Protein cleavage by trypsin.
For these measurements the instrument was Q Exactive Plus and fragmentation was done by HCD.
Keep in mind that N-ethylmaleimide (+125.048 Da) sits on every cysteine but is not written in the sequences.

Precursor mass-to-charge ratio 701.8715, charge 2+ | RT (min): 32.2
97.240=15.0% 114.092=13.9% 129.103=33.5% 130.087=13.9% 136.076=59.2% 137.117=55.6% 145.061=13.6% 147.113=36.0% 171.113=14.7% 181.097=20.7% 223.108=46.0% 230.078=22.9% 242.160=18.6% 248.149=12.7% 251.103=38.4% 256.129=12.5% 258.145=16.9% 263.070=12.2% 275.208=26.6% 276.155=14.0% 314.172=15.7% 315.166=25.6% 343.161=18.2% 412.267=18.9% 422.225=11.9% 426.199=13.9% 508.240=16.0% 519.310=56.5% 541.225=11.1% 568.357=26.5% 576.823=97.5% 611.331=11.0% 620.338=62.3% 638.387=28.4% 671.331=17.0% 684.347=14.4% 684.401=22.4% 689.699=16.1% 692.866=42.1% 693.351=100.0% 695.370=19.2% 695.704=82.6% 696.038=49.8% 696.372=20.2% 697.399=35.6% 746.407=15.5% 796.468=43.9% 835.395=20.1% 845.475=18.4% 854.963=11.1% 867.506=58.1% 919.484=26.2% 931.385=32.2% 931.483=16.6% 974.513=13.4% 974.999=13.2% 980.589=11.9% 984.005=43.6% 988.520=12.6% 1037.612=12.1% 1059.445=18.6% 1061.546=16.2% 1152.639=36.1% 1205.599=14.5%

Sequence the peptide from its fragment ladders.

The 2+ precursor ion, m/z 701.8715, has neutral mass 1401.728 Da.

y series, reading in from the C-terminus, initial value water plus a proton (19.018):
y1 147.113: +128.095 = K
y2 275.208: +128.095 = K
y3 412.267: +137.059 = H
y(n) 568.357: +156.090 = tentatively R, or G + V, order unknown
y(n) 697.399: +129.042 = E
y(n) 796.468: +99.069 = V
y(n) 867.506: +71.038 = A
y(n) 980.589: +113.083 = L/I
y(n) 1037.612: +57.023 = G
y(n) 1152.639: +115.027 = tentatively D
Subtract the last y ion from the whole peptide (MH+): 250.10 = tentatively S + Y, order unknown

Reading, N- to C-terminus: <250.10><115.027>GLAVE<156.090>HKK (unresolved stretches are given as masses). L is written for L/I.

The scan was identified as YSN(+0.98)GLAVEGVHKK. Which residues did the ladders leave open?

250.10: YS, 250.095 by calculation
115.027: N(+0.98), 115.027 by calculation
156.090: GV, 156.090 by calculation
Calculated mass 1401.725 Da; observed 1401.728 Da.

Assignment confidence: very strong, 99%
Peak assignments: y1 at 147.113 | y2 at 275.208 | y3 at 412.267 | y5 at 568.357 | y6 at 697.399 | y7 at 796.468 | y8 at 867.506 | y9 at 980.589 | y10 at 1037.612 | y10^2+ at 519.310 | y11 at 1152.639 | y11^2+ at 576.823 | y12^2+ at 620.338 | b2 at 251.103 | y1-H2O at 129.103 | y1-NH3 at 130.087 | y12-H2O^2+ at 611.331 | a2 at 223.108 | precursor-H2O^2+ at 692.866 | precursor-NH3^2+ at 693.351 | int(GL) at 171.113 | Imm-Y at 136.076